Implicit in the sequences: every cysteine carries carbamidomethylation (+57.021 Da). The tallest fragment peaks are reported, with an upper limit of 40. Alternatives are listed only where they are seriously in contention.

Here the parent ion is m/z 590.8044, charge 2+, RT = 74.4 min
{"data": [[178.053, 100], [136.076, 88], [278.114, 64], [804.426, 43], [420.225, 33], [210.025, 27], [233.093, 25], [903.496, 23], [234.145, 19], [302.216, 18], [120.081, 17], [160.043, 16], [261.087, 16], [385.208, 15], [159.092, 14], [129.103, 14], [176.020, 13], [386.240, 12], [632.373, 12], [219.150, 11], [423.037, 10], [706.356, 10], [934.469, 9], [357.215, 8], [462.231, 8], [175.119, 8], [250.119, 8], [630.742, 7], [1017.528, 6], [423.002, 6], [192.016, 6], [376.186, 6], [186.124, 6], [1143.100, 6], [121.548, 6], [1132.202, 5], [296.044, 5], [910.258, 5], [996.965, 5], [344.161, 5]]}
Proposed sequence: YNVGDLVWSK
Confidence: very high, 99%
Modified residues: none
Elemental formula: C55H81N13O16
Precursor error: +1.5 ppm
Matched intensity: 50%
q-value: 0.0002
From protein: Histone-lysine N-methyltransferase NSD2 (NSD2, O96028)
Protein positions: 220-229
Neutral mass: 1179.594 Da
Order taken from the database: G4-D5, L6-V7, S9-K10
Peak identities: y1-H2O = 129.103, imm(Y) = 136.076, imm(W) = 159.092, y2 = 234.145, a2 = 250.119, b2-NH3 = 261.087, b2 = 278.114, internal VGDL = 385.208, y3 = 420.225, y5 = 632.373, y7 = 804.426, y8 = 903.496, y9 = 1017.528

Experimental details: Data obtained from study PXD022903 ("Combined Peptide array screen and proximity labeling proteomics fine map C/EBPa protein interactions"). The sample comes from Homo sapiens. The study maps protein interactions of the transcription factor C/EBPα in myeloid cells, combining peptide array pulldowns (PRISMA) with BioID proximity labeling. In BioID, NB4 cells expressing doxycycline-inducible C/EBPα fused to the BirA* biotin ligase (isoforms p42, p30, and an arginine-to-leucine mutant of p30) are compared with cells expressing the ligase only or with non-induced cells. NB4 cells grown with 1 mM biotin and doxycycline for 24 h, RIPA lysis, neutravidin-agarose pulldown, LysC/trypsin digestion, C18 stage tips; Easy-nLC1200, 2 h C18 gradient, Q Exactive HF-X, DDA top20, label-free quantification. Recorded for this sample: strain: NB4; material: cells; extract: neutravidin pulldown of biotinylated proteins; method: BioID, label-free DDA, Q Exactive HF-X. The proteins were cleaved with trypsin. Precursors were fragmented using HCD.